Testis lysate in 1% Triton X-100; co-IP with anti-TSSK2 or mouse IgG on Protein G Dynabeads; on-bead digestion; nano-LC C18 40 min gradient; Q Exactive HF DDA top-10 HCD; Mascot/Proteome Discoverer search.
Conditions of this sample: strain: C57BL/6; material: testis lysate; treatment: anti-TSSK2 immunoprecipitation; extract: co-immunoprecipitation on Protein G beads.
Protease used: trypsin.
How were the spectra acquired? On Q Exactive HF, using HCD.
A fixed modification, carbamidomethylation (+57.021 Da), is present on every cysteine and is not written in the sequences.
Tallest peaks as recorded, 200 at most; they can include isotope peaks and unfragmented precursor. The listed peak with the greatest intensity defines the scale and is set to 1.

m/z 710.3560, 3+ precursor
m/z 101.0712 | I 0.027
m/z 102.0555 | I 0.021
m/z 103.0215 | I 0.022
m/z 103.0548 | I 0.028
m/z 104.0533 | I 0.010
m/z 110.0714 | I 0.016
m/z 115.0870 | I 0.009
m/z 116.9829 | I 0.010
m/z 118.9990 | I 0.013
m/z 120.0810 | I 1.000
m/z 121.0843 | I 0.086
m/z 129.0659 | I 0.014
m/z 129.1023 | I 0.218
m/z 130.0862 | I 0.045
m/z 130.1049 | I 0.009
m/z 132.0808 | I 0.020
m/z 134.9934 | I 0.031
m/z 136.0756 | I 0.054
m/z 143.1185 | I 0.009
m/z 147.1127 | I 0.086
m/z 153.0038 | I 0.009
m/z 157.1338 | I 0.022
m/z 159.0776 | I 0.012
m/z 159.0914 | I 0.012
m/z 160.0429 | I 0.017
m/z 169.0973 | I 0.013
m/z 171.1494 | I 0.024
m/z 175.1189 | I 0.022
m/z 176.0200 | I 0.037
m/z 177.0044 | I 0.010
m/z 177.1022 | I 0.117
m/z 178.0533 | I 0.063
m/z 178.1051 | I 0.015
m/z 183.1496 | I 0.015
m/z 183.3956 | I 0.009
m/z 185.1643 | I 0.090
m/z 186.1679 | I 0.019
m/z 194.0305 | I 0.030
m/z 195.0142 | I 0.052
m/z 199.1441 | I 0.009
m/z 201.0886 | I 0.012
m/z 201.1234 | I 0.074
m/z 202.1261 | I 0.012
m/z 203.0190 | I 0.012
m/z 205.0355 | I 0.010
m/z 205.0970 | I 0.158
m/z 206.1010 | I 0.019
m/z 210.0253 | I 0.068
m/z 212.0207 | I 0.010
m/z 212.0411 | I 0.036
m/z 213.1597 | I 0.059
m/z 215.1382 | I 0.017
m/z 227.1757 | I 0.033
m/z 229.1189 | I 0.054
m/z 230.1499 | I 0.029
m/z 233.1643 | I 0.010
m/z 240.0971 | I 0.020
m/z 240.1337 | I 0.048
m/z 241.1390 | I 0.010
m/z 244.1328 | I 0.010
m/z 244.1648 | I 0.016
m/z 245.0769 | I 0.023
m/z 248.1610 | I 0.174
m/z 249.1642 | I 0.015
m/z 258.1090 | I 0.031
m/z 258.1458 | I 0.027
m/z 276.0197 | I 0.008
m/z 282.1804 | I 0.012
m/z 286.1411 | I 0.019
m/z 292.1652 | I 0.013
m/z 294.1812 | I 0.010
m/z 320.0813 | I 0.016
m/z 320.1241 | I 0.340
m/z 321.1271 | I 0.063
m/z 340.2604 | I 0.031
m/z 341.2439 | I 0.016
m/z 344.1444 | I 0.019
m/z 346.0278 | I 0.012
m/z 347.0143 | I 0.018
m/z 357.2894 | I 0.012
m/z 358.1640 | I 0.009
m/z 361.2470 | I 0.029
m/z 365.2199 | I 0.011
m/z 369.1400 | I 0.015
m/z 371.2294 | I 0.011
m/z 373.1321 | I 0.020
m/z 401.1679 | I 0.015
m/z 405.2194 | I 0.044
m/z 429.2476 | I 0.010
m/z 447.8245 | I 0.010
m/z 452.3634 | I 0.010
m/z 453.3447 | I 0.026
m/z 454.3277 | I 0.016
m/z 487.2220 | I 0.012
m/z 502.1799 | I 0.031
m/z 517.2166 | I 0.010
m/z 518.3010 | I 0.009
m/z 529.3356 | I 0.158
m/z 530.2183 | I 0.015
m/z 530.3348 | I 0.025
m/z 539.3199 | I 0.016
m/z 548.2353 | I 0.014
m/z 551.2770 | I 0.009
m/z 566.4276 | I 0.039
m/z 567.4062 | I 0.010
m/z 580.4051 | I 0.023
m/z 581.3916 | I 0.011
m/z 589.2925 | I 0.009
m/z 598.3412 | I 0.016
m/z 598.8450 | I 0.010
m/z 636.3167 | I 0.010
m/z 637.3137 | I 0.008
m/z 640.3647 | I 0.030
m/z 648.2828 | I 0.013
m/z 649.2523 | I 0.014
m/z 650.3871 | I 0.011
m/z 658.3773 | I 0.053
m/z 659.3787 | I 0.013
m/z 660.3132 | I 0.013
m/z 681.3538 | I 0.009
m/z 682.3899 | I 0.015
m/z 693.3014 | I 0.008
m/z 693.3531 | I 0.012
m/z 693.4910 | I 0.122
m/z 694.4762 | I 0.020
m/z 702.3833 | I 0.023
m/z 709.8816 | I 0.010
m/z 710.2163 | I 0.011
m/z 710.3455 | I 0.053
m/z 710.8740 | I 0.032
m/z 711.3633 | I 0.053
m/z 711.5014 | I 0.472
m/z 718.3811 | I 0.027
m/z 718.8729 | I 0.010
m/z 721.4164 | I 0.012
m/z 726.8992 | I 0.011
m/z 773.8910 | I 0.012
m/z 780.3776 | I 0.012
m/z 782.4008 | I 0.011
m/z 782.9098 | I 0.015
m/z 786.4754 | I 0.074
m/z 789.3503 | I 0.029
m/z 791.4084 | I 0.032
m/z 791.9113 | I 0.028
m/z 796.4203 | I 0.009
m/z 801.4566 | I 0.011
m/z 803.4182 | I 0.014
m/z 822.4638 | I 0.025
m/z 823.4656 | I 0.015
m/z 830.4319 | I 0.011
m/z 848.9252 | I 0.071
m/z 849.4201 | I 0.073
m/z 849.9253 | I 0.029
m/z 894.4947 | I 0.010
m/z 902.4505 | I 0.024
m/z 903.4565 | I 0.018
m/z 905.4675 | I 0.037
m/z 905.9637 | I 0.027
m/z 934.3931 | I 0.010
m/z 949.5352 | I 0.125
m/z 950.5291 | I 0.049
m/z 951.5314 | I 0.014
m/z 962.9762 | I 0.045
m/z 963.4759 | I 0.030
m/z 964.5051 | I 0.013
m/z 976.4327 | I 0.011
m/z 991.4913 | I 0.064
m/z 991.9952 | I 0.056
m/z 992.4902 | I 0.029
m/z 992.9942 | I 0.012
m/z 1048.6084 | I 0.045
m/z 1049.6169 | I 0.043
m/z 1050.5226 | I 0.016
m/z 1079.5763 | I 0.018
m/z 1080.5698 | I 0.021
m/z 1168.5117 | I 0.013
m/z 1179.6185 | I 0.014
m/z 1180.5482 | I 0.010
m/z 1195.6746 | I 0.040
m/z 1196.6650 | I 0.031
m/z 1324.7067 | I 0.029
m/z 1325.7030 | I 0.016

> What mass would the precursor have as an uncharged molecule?
2128.046 Da, i.e. (m/z − 1.00728) × 3.

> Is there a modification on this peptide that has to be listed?
No modification to report.

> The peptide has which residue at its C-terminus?
Lysine (K)

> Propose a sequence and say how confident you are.
FGDLDEQEFVYKEPAITK (confident, 99%)

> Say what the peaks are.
[(120.0810, "immonium F"), (320.1241, "b3"), (129.1023, "y1-H2O"), (248.1610, "y2"), (205.0970, "b2"), (529.3356, "y5"), (949.5352, "y8"), (177.1022, "a2"), (147.1127, "y1"), (121.0843, "immonium F 13C"), (786.4754, "y7"), (201.1234, "int(DL-CO)"), (849.4201, "y14 2+ 13C"), (848.9252, "y14 2+"), (991.4913, "y17 2+"), (321.1271, "b3 13C"), (991.9952, "y17 2+ 13C"), (136.0756, "immonium Y"), (229.1189, "int(DL)"), (658.3773, "y6"), (240.1337, "int(KE-H2O)"), (1048.6084, "y9"), (962.9762, "y16 2+"), (130.0862, "y1-NH3"), (1049.6169, "y9 13C"), (1195.6746, "y10"), (905.4675, "y15 2+"), (791.4084, "y13 2+"), (258.1090, "int(EQ)"), (502.1799, "int(DEQE)"), (963.4759, "y16 2+ 13C"), (640.3647, "y6-H2O"), (230.1499, "y2-H2O"), (992.4902, "y17 2+ 13C2"), (361.2470, "y3"), (849.9253, "y14 2+ 13C2"), (1324.7067, "y11"), (791.9113, "y13 2+ 13C"), (905.9637, "y15 2+ 13C"), (258.1458, "int(KE)"), (101.0712, "immonium Q"), (718.3811, "y12-NH3 2+"), (530.3348, "y5 13C"), (245.0769, "int(DE)"), (102.0555, "immonium E"), (240.0971, "int(EQ-H2O)"), (344.1444, "int(DLD)"), (286.1411, "int(GDL)"), (206.1010, "b2 13C"), (215.1382, "int(IT)"), (1325.7030, "y11 13C"), (598.3412, "y10 2+"), (401.1679, "int(GDLD)"), (249.1642, "y2 13C"), (178.1051, "a2 13C"), (530.2183, "b5-H2O"), (548.2353, "b5"), (169.0973, "int(PA)"), (659.3787, "y6 13C"), (292.1652, "int(YK)"), (202.1261, "int(DL-CO) 13C"), (282.1804, "int(PAI)"), (992.9942, "y17 2+ 13C3"), (782.4008, "y13-H2O 2+"), (598.8450, "y10 2+ 13C"), (241.1390, "int(KE-H2O) 13C"), (130.1049, "y1-H2O 13C"), (358.1640, "int(LDE)")]

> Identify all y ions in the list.
y1, y2, y3, y5, y6, y7, y8, y9, y10, y11, y13, y14, y15, y16 and y17.

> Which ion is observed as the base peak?
At m/z 120.0810: immonium F, corresponding to the immonium ion of phenylalanine.

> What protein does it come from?
Dedicator of cytokinesis protein 7 (Dock7, Q8R1A4), residues 1842 to 1859; the same sequence is also encoded elsewhere (other genes: 1).